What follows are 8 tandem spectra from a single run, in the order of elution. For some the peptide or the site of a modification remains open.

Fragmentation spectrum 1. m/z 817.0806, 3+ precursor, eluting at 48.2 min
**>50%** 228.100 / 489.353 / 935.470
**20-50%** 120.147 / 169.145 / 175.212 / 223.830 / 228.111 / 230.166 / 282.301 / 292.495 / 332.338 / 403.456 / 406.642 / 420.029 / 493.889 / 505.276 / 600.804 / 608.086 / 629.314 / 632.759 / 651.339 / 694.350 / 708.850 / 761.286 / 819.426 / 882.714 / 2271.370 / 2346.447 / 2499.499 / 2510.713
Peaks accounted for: 489.353 [y2 +LK[+229.1629]], 935.470 [y6], 600.804 [b8++], 629.314 [b9++ +G]
Interpretation: [+229.1629]-SQRYSSVYGASVSDEDLK[+229.1629]
Estimated confidence: uncertain

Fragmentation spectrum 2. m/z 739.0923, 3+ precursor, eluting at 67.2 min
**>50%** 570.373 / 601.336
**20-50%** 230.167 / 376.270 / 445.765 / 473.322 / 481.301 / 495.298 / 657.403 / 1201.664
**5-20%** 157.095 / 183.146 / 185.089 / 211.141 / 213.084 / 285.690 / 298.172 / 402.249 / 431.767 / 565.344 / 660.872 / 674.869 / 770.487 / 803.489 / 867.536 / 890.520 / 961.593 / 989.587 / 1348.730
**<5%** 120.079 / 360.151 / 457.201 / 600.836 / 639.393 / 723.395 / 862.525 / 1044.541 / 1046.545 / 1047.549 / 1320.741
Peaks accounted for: 376.270 [y1 +K[+229.1629]], 473.322 [y2 +P], 570.373 [y3 +P], 285.690 [y3++], 657.403 [y4 +S], 770.487 [y5 +L], 867.536 [y6 +P], 803.489 [b3 +[+229.1629]-SK[+229.1629]E], 402.249 [b3++], 890.520 [b4 +S], 445.765 [b4++], 989.587 [b5 +V], 495.298 [b5++], 1201.664 [b7 +PD], 601.336 [b7++], 1348.730 [b8 +F], 674.869 [b8++], 723.395 [b9++ +P], 639.393 [y4-H2O], 862.525 [a4], 961.593 [a5], 1320.741 [a8], 157.095 [internal SP-CO], 183.146 [internal PL-CO], 185.089 [internal SP], 211.141 [internal PL], 213.084 [internal PD], 298.172 [internal PLS], 360.151 [internal PDF], 457.201 [internal PDFP], 120.079 [F immonium], 230.167 [whole tag]
Interpretation: [+229.1629]-SK[+229.1629]ESVPDFPLSPPK[+229.1629]
Estimated confidence: secure
Calculated monoisotopic mass: 2214.2869 Da

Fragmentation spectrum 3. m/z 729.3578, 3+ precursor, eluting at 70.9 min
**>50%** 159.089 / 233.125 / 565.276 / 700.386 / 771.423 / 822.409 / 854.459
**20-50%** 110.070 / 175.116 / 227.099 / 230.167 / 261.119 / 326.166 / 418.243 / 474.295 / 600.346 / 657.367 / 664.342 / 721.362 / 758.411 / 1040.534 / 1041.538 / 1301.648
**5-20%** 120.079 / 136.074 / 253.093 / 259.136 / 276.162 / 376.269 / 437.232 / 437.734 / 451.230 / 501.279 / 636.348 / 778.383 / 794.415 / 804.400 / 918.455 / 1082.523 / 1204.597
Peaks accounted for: 175.116 [y1 +R], 276.162 [y2 +T], 474.295 [y4 +VV], 700.386 [y6 +PE], 771.423 [y7 +A], 918.455 [y8 +M[+15.9949]], 418.243 [b2 +[+229.1629]-ST], 565.276 [b3 +M[+15.9949]], 664.342 [b4 +V], 721.362 [b5 +G], 822.409 [b6 +T], 1082.523 [b8 +PY], 259.136 [y2-NH3], 854.459 [y8-CH4SO], 1040.534 [y9-CH4SO], 501.279 [b3-CH4SO], 600.346 [b4-CH4SO], 657.367 [b5-CH4SO], 758.411 [b6-CH4SO], 804.400 [b6-H2O], 1204.597 [b9-CH4SO], 636.348 [a4], 794.415 [a6], 227.099 [internal PE], 233.125 [internal PY-CO], 261.119 [internal PY], 326.166 [internal PEV], 136.074 [Y immonium], 159.089 [W immonium], 230.167 [whole tag]
Interpretation: [+229.1629]-STM[+15.9949]VGTPYWM[+15.9949]APEVVTR
Estimated confidence: secure
Calculated monoisotopic mass: 2185.0751 Da

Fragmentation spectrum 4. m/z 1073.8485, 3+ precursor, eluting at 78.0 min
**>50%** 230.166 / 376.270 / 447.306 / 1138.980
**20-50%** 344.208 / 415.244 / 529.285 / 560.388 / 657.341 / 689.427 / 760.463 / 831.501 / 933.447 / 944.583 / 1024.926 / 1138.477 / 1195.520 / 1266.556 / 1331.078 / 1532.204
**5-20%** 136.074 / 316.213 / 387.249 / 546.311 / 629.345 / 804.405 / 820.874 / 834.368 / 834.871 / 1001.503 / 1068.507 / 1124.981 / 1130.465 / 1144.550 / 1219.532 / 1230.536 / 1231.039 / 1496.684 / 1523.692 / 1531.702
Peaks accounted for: 376.270 [y1 +K[+229.1629]], 447.306 [y2 +A], 560.388 [y3 +I], 689.427 [y4 +E], 760.463 [y5 +A], 831.501 [y6 +A], 944.583 [y7 +L], 344.208 [b1 +[+229.1629]-N], 415.244 [b2 +A], 529.285 [b3 +N], 657.341 [b4 +Q], 804.405 [b5 +F], 933.447 [b6 +E], 1219.532 [b9 +GND], 834.368 [b12++ +RYE], 1138.477 [b17++], 1230.536 [b19++ +LA], 316.213 [a1], 387.249 [a2], 629.345 [a4], 136.074 [Y immonium], 230.166 [whole tag], 834.871 [b12++ isotope], 1138.980 [b17++ isotope], 1231.039 [b19++ isotope]
Interpretation: [+229.1629]-NANQFEGNDRYEGYC[+57.0215]VELAAEIAK[+229.1629]
Estimated confidence: secure
Calculated monoisotopic mass: 3218.5708 Da

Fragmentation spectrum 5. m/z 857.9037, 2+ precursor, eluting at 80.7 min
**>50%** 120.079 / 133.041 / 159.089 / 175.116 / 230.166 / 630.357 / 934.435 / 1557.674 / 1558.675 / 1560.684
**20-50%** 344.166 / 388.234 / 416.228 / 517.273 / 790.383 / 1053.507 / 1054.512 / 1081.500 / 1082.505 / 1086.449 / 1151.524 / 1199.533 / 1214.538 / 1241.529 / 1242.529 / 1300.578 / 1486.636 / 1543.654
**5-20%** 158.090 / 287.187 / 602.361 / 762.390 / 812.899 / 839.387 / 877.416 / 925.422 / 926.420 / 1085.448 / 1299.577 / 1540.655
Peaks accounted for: 175.116 [y1 +R], 925.422 [y7], 1085.448 [y8 +C[+57.0215]], 1299.577 [y10 +TL], 287.187 [b1 +[+229.1629]-G], 416.228 [b2 +E], 517.273 [b3 +T], 630.357 [b4 +L], 790.383 [b5 +C[+57.0215]], 877.416 [b6 +S], 934.435 [b7 +G], 1081.500 [b8 +F], 1241.529 [b9 +C[+57.0215]], 158.090 [y1-NH3], 344.166 [y2-NH3], 388.234 [a2], 602.361 [a4], 762.390 [a5], 1053.507 [a8], 120.079 [F immonium], 133.041 [C(cam) immonium], 159.089 [W immonium], 230.166 [whole tag], 1054.512 [a8 isotope], 1082.505 [b8 isotope], 1086.449 [y8 isotope]
Interpretation: [+229.1629]-GETLC[+57.0215]SGFC[+57.0215]LWR
Estimated confidence: secure
Calculated monoisotopic mass: 1713.8170 Da

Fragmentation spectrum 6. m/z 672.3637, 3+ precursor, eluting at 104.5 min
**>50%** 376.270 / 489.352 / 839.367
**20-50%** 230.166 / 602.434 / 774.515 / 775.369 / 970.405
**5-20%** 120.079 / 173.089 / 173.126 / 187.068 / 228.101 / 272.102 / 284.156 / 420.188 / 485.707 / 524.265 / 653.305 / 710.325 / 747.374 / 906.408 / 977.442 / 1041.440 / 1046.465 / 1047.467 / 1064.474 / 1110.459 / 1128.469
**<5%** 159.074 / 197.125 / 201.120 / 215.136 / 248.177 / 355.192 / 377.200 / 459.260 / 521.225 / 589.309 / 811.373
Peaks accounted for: 376.270 [y1 +K[+229.1629]], 489.352 [y2 +L], 602.434 [y3 +I], 774.515 [y5 +TA], 377.200 [b1 +[+229.1629]-M[+15.9949]], 524.265 [b2 +F], 653.305 [b3 +E], 710.325 [b4 +G], 839.367 [b5 +E], 970.405 [b6 +M], 1041.440 [b7 +A], 1128.469 [b8 +S], 589.309 [b3-CH4SO], 775.369 [b5-CH4SO], 906.408 [b6-CH4SO], 977.442 [b7-CH4SO], 1064.474 [b8-CH4SO], 1110.459 [b8-H2O], 811.373 [a5], 159.074 [internal AS], 173.089 [internal TA], 173.126 [internal SL-CO], 187.068 [internal EG], 197.125 [internal LT-H2O], 201.120 [internal SL], 215.136 [internal LT], 120.079 [F immonium], 230.166 [whole tag]
Interpretation: [+229.1629]-M[+15.9949]FEGEMASLTAILK[+229.1629]
Estimated confidence: secure
Calculated monoisotopic mass: 2014.0885 Da

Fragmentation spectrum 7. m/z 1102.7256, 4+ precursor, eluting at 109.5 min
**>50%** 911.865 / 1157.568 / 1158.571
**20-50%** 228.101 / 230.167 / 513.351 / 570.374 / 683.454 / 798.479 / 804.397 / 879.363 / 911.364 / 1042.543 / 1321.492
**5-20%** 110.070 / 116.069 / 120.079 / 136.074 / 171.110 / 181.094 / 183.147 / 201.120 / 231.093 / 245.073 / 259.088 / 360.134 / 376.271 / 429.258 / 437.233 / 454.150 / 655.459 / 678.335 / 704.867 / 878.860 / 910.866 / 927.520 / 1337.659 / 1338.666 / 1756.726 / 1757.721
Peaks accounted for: 513.351 [b3 +[+229.1629]-LGL], 570.374 [b4 +G], 683.454 [b5 +I], 798.479 [b6 +D], 927.520 [b7 +E], 1042.543 [b8 +D], 1157.568 [b9 +D], 1337.659 [b11-H2O], 655.459 [a5], 360.134 [internal TEE], 437.233 [internal PPLE], 230.167 [whole tag], 1158.571 [b9 isotope], 1338.666 [b11-H2O isotope]
Interpretation: [+229.1629]-LGLGIDEDDPTVDDTSAAVTEEMPPLEGDDDTSRMEEVD
Estimated confidence: uncertain

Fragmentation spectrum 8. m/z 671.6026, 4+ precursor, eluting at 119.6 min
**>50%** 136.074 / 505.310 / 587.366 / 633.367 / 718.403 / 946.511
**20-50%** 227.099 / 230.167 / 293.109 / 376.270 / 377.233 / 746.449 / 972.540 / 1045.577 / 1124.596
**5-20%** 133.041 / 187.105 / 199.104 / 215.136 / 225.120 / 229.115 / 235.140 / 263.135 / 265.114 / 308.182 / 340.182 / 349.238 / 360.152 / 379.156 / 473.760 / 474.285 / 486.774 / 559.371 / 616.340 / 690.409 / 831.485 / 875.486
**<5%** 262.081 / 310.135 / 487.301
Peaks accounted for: 376.270 [y1 +K[+229.1629]], 505.310 [y2 +E], 633.367 [y3 +Q], 746.449 [y4 +L], 875.486 [y5 +E], 972.540 [y6 +P], 486.774 [y6++], 377.233 [b1 +[+229.1629]-F], 474.285 [b2 +P], 587.366 [b3 +L], 718.403 [b4 +M], 831.485 [b5 +L], 946.511 [b6 +D], 1045.577 [b7 +V], 487.301 [y2-H2O], 616.340 [y3-NH3], 308.182 [y3-H2O++], 349.238 [a1], 559.371 [a3], 690.409 [a4], 199.104 [internal TP], 227.099 [internal PE], 229.115 [internal LD], 235.140 [internal VY-CO], 262.081 [internal C[+57.0215]T], 263.135 [internal VY], 265.114 [internal YE-CO], 293.109 [internal YE], 340.182 [internal PEL], 360.152 [internal MLD], 133.041 [C(cam) immonium], 136.074 [Y immonium], 230.167 [whole tag]
Interpretation: [+229.1629]-FPLMLDVYELC[+57.0215]TPELQEK[+229.1629]
Estimated confidence: secure
Calculated monoisotopic mass: 2682.4054 Da

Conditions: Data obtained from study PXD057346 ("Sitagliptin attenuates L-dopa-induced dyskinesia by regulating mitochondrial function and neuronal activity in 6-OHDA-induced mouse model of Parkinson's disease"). Taxonomy: Mus musculus. The study tests whether sitagliptin, an antidiabetic drug, reduces L-dopa-induced dyskinesia in a mouse model of Parkinson's disease made by unilateral 6-OHDA lesion. Lesioned mice received L-dopa with vehicle or with sitagliptin for 11 days, and striatal proteomes were compared by TMT 11-plex labelling with high-pH fractionation. Sample details: run type: fraction series; material: striatum; mixed conditions: vehicle + L-dopa and sitagliptin + L-dopa; fraction: fraction 11. The proteins had been digested by trypsin. Acquired on Orbitrap Exploris 240 with HCD.